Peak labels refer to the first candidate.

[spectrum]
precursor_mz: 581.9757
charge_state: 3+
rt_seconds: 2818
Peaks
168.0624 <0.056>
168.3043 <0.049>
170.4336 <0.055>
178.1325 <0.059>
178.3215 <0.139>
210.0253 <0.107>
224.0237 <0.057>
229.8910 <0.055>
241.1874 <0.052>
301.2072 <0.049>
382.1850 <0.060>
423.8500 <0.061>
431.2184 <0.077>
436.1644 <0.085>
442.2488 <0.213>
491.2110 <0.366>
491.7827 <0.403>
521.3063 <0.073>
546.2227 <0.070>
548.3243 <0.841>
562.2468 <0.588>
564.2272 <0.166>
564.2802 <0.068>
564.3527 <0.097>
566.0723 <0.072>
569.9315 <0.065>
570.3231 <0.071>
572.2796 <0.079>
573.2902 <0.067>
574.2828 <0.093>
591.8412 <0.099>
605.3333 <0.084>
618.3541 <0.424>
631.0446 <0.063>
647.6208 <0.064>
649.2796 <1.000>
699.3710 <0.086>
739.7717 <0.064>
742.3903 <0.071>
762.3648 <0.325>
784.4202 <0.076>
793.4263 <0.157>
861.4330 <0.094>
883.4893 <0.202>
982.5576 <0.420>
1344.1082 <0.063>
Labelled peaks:
  491.21 y(4)
  562.25 y(5)
  649.28 y(6)
  762.36 y(7)
  861.43 y(8)
  431.22 y(8)++
  793.43 y(15)++
  570.32 b(6)
  699.37 b(7)
  883.49 b(9)
  982.56 b(10)
  784.42 y(15)-H2O++
Peptide: SALNALELAVLSADNDK (0.99)
PTMs: none; Molecular formula: C74H126N20O28; Calculated mass: 1742.9050 Da; Mass error: +0.1 ppm; Matched intensity: 46%; Backbone bonds with an ion: 8 of 16; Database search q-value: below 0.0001

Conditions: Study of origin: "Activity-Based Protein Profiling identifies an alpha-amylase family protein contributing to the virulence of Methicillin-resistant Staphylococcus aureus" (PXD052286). Taxonomy: Staphylococcus aureus. For digestion, trypsin was used. Acquisition: CID on LTQ Orbitrap.